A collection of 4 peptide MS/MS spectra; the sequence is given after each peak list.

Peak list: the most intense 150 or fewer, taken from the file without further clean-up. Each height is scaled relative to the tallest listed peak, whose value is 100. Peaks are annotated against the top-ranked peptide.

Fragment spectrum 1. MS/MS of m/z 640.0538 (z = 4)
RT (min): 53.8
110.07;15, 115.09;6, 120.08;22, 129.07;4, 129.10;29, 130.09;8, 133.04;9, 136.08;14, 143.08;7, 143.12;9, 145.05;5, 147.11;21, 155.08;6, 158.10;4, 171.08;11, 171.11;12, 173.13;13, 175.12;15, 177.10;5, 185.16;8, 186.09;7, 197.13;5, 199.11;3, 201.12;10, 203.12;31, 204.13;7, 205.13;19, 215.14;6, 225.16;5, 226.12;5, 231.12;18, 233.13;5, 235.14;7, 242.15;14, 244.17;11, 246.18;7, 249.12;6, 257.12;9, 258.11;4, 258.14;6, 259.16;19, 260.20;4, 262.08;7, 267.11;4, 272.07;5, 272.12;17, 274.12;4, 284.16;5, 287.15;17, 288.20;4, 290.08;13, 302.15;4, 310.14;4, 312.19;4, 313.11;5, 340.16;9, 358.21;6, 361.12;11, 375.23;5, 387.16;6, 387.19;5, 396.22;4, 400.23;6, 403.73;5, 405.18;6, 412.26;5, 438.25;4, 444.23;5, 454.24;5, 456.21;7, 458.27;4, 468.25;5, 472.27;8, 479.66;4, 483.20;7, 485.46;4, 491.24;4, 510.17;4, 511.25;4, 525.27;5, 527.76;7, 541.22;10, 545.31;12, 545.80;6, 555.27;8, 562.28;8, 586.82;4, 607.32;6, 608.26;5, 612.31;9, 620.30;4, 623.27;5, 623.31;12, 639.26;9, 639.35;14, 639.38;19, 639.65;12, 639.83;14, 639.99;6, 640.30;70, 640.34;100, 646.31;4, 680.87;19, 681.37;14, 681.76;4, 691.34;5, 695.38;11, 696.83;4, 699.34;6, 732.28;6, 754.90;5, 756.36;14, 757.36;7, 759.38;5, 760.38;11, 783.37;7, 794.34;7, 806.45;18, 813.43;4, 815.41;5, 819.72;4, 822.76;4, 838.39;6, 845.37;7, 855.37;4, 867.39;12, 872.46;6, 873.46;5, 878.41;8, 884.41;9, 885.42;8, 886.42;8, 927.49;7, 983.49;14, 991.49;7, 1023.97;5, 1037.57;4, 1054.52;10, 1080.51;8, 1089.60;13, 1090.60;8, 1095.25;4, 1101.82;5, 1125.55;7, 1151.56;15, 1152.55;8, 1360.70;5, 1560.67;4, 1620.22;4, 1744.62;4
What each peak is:
m/z 147.11: y1
m/z 491.24: y4
m/z 562.28: y5
m/z 699.34: y6
m/z 756.36: y7
m/z 884.41: y8
m/z 983.49: y9
m/z 1054.52: y10
m/z 527.76: y10 2+
m/z 1125.55: y11
m/z 620.30: y12 2+
m/z 691.34: y14 2+
m/z 231.12: b2
m/z 302.15: b3
m/z 444.23: b5
m/z 129.10: y1-H2O
m/z 130.09: y1-NH3
m/z 258.14: y2-H2O
m/z 387.19: y3-NH3
m/z 867.39: y8-NH3
m/z 203.12: a2
m/z 242.15: int VAA
m/z 257.12: int AAN
m/z 272.12: int EAA
m/z 361.12: int C(+57.02)EA
m/z 110.07: immonium H
m/z 133.04: immonium C(cam)
m/z 757.36: y7 M+1
m/z 885.42: y8 M+1
m/z 886.42: y8 M+2
Sequence: MVAAATNNLC(+57.02)EAANAAVQGHASQEK at M+1 (confidence 85%)

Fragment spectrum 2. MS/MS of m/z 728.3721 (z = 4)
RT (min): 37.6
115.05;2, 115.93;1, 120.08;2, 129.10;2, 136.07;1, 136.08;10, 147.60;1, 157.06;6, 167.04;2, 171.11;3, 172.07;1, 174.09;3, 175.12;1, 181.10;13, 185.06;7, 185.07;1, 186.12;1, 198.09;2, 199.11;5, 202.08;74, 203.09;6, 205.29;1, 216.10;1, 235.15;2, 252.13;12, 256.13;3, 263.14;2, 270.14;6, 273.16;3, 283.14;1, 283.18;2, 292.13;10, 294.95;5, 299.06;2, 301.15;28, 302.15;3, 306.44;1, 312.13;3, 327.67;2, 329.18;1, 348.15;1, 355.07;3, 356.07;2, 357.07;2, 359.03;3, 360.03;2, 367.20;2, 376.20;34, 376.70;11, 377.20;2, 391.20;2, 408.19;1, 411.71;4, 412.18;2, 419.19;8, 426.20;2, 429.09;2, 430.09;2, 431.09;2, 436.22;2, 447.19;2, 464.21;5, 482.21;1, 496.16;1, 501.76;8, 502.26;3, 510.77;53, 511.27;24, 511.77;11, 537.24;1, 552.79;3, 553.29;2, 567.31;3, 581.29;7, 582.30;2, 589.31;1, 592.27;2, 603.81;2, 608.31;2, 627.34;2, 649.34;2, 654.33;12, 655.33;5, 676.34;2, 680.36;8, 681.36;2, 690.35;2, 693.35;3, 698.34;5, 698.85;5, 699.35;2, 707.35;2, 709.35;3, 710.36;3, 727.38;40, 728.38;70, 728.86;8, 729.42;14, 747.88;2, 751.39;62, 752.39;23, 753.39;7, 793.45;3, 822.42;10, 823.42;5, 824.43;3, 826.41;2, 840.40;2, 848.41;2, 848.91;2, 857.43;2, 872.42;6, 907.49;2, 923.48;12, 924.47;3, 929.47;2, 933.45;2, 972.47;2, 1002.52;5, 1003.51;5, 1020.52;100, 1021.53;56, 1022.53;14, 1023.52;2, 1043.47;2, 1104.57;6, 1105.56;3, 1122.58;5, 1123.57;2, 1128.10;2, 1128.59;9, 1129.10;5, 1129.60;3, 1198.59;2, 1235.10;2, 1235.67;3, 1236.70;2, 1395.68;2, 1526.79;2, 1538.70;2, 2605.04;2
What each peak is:
m/z 175.12: y1
m/z 654.33: y6
m/z 327.67: y6 2+
m/z 751.39: y7
m/z 376.20: y7 2+
m/z 822.42: y8
m/z 411.71: y8 2+
m/z 923.48: y9
m/z 1020.52: y10
m/z 510.77: y10 2+
m/z 567.31: y11 2+
m/z 202.08: b2
m/z 301.15: b3
m/z 464.21: b4
m/z 592.27: b5
m/z 367.20: y7-H2O 2+
m/z 1002.52: y10-H2O
m/z 1003.51: y10-NH3
m/z 501.76: y10-H2O 2+
m/z 185.06: b2-NH3
m/z 283.14: b3-H2O
m/z 447.19: b4-NH3
m/z 174.09: a2
m/z 273.16: a3
m/z 436.22: a4
m/z 115.05: int GG
m/z 171.11: int AV
m/z 172.07: int NG
m/z 181.10: int PT-H2O
m/z 198.09: int GGT-H2O
m/z 199.11: int PT
m/z 216.10: int GGT
m/z 235.15: int VY-CO
m/z 252.13: int PTA-H2O
m/z 263.14: int VY
m/z 270.14: int PTA
m/z 292.13: int YQ
m/z 329.18: int GGTI
m/z 391.20: int VYQ
m/z 136.08: immonium Y
m/z 203.09: b2 M+1
m/z 302.15: b3 M+1
m/z 376.70: y7 2+ M+1
m/z 377.20: y7 2+ M+2
m/z 502.26: y10-H2O 2+ M+1
m/z 511.27: y10 2+ M+1
m/z 511.77: y10 2+ M+2
m/z 655.33: y6 M+1
m/z 752.39: y7 M+1
m/z 753.39: y7 M+2
m/z 823.42: y8 M+1
m/z 824.43: y8 M+2
m/z 1021.53: y10 M+1
m/z 1022.53: y10 M+2
Sequence: SNVYQPTEM(+15.99)AVVLNGGTIPTAPPSHTGR (confidence 90%)

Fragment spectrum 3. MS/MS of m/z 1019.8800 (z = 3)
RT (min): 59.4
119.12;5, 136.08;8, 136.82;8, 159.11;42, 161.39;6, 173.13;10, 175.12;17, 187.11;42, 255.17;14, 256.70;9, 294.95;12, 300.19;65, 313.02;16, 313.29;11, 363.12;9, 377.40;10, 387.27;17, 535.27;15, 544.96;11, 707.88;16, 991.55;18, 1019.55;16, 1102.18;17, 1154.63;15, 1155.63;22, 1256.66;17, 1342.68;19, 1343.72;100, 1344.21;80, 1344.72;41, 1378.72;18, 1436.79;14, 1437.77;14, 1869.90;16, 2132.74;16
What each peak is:
m/z 175.12: y1
m/z 387.27: y3
m/z 991.55: y8
m/z 187.11: b2
m/z 300.19: b3
m/z 1437.77: b14-H2O
m/z 159.11: a2
m/z 136.08: immonium Y
Sequence: SVIAPLADQNISVFM(+15.99)LSTYQTDFILVR (confidence 90%)

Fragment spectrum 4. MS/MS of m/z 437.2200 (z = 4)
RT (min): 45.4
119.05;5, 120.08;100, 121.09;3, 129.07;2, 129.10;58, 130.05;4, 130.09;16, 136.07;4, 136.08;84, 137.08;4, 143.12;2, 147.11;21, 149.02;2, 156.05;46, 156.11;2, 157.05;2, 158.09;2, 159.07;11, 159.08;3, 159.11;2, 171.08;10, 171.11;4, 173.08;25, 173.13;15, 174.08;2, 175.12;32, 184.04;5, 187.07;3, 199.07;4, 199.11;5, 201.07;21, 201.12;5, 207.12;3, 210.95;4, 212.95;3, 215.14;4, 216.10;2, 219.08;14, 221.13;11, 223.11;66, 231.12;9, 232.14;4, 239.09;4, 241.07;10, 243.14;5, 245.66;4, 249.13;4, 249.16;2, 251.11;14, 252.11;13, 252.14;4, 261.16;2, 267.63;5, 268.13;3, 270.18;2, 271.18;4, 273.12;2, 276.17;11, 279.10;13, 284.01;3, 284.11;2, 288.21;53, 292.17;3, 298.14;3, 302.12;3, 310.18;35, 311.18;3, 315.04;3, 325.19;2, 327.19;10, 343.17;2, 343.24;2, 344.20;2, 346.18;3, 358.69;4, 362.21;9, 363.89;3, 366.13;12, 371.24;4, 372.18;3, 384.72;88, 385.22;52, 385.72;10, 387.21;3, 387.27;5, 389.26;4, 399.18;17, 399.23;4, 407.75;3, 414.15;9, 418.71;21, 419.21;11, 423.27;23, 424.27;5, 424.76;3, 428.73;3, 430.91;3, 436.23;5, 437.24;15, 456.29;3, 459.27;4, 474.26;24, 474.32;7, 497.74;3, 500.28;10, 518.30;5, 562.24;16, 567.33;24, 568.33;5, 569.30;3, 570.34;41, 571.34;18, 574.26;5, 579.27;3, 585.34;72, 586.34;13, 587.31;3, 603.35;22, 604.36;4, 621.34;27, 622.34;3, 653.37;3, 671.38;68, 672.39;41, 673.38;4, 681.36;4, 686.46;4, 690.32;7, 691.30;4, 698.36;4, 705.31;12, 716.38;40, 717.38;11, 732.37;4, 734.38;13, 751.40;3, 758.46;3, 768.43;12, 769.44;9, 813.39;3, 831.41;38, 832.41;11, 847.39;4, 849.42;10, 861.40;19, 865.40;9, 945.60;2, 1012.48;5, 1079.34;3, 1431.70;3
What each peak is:
m/z 175.12: y1
m/z 288.21: y2
m/z 387.27: y3
m/z 603.35: y5
m/z 849.42: y7
m/z 276.17: b2
m/z 389.26: b3
m/z 518.30: b4
m/z 734.38: b6
m/z 1012.48: b8
m/z 158.09: y1-NH3
m/z 271.18: y2-NH3
m/z 456.29: y4-H2O
m/z 585.34: y5-H2O
m/z 716.38: y6-H2O
m/z 358.69: y6-H2O 2+
m/z 831.41: y7-H2O
m/z 371.24: b3-H2O
m/z 497.74: b8-H2O 2+
m/z 366.13: int SYD
m/z 372.18: int LEE
m/z 120.08: immonium F
m/z 136.08: immonium Y
m/z 121.09: immonium F M+1
m/z 137.08: immonium Y M+1
m/z 586.34: y5-H2O M+1
m/z 604.36: y5 M+1
m/z 717.38: y6-H2O M+1
m/z 832.41: y7-H2O M+1
Sequence: FKLEESYDMESVLR (confidence 99%)

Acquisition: This one is from Homo sapiens. Enzyme used for proteolysis: trypsin. Fragmented by HCD.